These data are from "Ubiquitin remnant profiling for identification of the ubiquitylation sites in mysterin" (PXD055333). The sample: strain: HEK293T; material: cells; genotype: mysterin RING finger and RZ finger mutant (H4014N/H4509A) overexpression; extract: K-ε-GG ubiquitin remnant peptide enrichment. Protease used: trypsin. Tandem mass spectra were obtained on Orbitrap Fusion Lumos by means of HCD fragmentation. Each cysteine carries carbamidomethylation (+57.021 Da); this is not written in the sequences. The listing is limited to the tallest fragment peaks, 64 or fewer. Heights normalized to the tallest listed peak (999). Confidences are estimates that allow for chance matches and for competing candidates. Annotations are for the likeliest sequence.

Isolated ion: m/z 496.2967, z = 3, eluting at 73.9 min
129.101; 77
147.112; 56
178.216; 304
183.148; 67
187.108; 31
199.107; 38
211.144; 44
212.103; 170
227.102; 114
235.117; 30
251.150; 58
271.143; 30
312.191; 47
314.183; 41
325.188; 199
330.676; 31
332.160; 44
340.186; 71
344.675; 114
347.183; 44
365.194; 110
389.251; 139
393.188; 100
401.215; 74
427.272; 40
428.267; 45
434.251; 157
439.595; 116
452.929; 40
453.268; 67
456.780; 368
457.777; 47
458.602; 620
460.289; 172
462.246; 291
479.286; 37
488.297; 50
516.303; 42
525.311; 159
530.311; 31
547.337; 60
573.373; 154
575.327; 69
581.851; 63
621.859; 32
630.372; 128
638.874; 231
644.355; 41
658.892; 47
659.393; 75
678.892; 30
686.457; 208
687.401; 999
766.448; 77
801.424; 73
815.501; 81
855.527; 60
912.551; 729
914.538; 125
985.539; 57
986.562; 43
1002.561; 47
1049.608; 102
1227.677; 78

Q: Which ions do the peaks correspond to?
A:
147.112: y1
389.251: y2
460.289: y3
573.373: y4
686.457: y5
815.501: y6
912.551: y7
456.780: y7^2
1049.608: y8
525.311: y8^2
581.851: y9^2
638.874: y10^2
687.401: y11^2
458.602: y11^3
211.144: b2
325.188: b3
575.327: b5
801.424: b7
401.215: b7^2
129.101: y1-H2O
516.303: y8-H2O^2
678.892: y11-NH3^2
183.148: a2
547.337: a5
199.107: PE-CO internal
212.103: PN internal
227.102: PE internal
235.117: HP internal
251.150: IH internal
314.183: AK(gg) internal
340.186: PEL internal
365.194: NIH internal
453.268: PELL internal
462.246: PNIH internal
766.448: PELLAK(gg) internal

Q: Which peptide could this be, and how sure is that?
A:
  LPNIHPELLAK(gg)K (very strong, 98%)